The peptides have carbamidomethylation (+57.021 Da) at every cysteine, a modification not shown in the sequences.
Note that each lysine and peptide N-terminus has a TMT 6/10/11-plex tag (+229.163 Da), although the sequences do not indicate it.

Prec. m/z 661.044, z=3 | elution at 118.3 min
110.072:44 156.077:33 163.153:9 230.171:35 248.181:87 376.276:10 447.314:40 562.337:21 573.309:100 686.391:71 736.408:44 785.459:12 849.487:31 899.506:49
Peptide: YITEILESAGIDAK (confidence 90%)
Mods: only the fixed ones
Elemental formula: C84[13C]8H151N17[15N]2O28
Monoisotopic mass: 1980.1185 Da
Cleavages seen: 5 of 13
Source protein: Si:dkey-9i23.15 (si:dkey-9i23.15, B8A638)
Observed mass: 1980.110 Da
Residues the ladder does not order: Y1-E4, L6-I11
Fragment ions: 230.171 -> cleaved tag, 376.276 -> y1, 447.314 -> y2, 562.337 -> y3, 736.408 -> b4, 849.487 -> b5

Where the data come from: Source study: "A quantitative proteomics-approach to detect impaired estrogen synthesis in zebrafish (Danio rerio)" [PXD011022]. The sample was taken from Danio rerio. The sample: material: liver; time: 21 days exposure. Digestion protease: trypsin. For these measurements the instrument was Q Exactive.